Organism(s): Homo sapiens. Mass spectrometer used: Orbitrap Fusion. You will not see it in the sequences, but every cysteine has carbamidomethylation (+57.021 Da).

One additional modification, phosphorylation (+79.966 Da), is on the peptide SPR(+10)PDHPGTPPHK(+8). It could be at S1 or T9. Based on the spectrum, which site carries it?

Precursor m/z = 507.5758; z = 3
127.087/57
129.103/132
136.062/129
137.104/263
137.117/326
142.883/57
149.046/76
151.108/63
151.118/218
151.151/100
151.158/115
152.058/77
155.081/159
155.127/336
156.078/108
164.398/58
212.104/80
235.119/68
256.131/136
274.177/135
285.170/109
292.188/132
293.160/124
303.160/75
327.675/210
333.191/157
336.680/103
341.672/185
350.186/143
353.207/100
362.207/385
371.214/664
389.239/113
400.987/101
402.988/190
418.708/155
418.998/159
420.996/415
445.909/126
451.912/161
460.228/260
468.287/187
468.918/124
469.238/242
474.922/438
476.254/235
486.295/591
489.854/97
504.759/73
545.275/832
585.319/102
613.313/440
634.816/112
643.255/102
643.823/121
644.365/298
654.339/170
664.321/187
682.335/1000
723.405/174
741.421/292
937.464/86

The site is S1, and the peptide is written S(ph)PR(+10)PDHPGTPPHK(+8). y7++ at 371.214, y6+ at 644.365 and y7+ at 741.421 can be explained by S1 but not by T9.

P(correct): 99%
Peak labels: y1+ at 155.13, y2+ at 292.19, y3+ at 389.24, y4+ at 486.30, y6+ at 644.37, y7+ at 741.42, y7++ at 371.21, y12+++ at 451.91, b5+ at 643.26, y1-H2O+ at 137.12, y2-H2O+ at 274.18, y4-H2O+ at 468.29, y5-H2O++ at 285.17, y7-H2O+ at 723.41, y7-H2O++ at 362.21, b3-H3PO4+ at 333.19, b5-H3PO4+ at 545.28, b6-H3PO4+ at 682.34, b6-H3PO4++ at 341.67, b8-H3PO4++ at 418.71, b9-H3PO4+ at 937.46, b9-H3PO4++ at 469.24, b12-H3PO4++ at 634.82, prec-H3PO4+++ at 474.92, internal PG-CO at 127.09, internal PG at 155.08, internal HP at 235.12, internal PGT at 256.13, internal PR(+10)PD at 476.25, internal PR(+10)PDH at 613.31